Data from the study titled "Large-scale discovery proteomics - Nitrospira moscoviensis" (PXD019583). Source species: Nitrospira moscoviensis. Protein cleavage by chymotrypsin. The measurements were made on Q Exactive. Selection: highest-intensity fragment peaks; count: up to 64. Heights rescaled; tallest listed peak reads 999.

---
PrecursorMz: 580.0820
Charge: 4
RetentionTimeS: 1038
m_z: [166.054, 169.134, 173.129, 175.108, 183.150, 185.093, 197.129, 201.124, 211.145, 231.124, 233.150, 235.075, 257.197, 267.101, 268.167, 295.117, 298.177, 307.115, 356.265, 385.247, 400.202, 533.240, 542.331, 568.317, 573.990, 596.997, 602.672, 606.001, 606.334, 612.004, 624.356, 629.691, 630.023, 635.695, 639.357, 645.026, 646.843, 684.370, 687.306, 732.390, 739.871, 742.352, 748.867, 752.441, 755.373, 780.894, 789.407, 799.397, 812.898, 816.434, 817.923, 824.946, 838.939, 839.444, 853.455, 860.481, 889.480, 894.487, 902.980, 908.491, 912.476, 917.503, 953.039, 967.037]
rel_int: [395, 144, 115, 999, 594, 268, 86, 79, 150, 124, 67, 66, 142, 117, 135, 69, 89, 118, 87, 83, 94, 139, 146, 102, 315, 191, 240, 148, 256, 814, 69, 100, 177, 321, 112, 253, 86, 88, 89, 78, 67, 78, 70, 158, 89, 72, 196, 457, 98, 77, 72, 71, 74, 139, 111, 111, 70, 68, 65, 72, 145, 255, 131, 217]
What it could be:
1. KKVADKQIRIEGHTDNVPIGV (0.90)
Elemental formula: C101H173N31O31; Precursor mass error: +3.2 ppm; Share of listed intensity explained: 35%; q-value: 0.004; Source protein: OmpA-like domain-containing protein (NITMOv2_2507, A0A0K2GD97); Protein's organism: Nitrospira moscoviensis; Specificity: one end was not made by the enzyme; Stretches of unproven order: A4-D5, K6-H13, T14-D15, P18-I19, G20-V21
Fragment matches: 175.108 y2; 257.197 b2; 268.167 PIG internal; 356.265 b3; 385.247 y4; 542.331 b5; 573.990 b15^3; 612.004 b16^3; 645.026 b17^3; 752.441 b13^2; 860.481 b15^2; 908.491 b16-H2O^2; 917.503 b16^2; 967.037 b17^2